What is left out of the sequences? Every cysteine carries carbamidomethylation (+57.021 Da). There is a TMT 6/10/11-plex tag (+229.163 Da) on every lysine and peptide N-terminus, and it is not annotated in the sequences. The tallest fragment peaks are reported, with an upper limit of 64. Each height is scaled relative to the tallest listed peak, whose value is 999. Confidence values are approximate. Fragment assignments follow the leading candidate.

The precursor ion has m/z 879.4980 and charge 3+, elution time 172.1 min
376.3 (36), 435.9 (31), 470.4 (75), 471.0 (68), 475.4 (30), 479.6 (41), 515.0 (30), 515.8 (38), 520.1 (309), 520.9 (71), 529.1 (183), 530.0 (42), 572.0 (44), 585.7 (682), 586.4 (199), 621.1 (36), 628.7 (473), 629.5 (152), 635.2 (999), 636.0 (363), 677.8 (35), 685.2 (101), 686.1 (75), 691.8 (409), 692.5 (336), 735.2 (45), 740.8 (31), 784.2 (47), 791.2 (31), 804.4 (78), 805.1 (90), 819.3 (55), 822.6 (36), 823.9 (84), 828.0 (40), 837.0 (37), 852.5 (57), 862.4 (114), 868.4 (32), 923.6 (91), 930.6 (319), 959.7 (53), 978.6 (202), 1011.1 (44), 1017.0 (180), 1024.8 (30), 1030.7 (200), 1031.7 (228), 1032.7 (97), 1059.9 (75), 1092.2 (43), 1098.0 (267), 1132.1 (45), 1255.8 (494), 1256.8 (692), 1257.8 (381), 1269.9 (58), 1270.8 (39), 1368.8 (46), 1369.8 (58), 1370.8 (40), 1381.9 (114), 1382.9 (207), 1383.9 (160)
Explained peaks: 376.3 y1; 475.4 y2; 1030.7 y7; 515.8 y7++; 1255.8 y9; 628.7 y9++; 1368.8 y10; 685.2 y10++; 791.2 y12++; 435.9 b6++; 529.1 b8++; 585.7 b9++; 635.2 b10++; 1381.9 b11; 691.8 b11++
Best candidate: IHTGTMSVIVLPQPDEVDVK
Probability correct: 99%
Mods: only the fixed ones; Elemental formula: C112[13C]8H200N26[15N]2O35S; Theoretical neutral mass: 2635.4661 Da; Precursor mass error: +2.3 ppm; Protein match: Peptide chain release factor 1, mitochondrial (MTRF1, O75570); Residues: 275-294; Taxon: Homo sapiens; Precursor neutral mass: 2635.472 Da

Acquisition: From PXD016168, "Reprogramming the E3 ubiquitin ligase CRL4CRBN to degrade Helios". The analysed material came from Homo sapiens. Urea lysis, reduction/alkylation, methanol/chloroform precipitation, LysC/trypsin digestion, TMT 11-plex labelling, high-pH reversed-phase fractionation into 24 pooled fractions; nanoLC 190 min gradient on Orbitrap Fusion Lumos. Sample details: run type: fraction series; strain: Jurkat; material: cells; health: T-cell acute lymphoblastic leukemia cell line; time: 4 hours; tmt channels: vehicle (DMSO) x3, ALV1 1 µM, ALV2 1 µM; fraction: 19. Proteolysis was carried out with trypsin. These are CID spectra acquired on Orbitrap Fusion Lumos. Fragment tolerance: 0.5 m/z.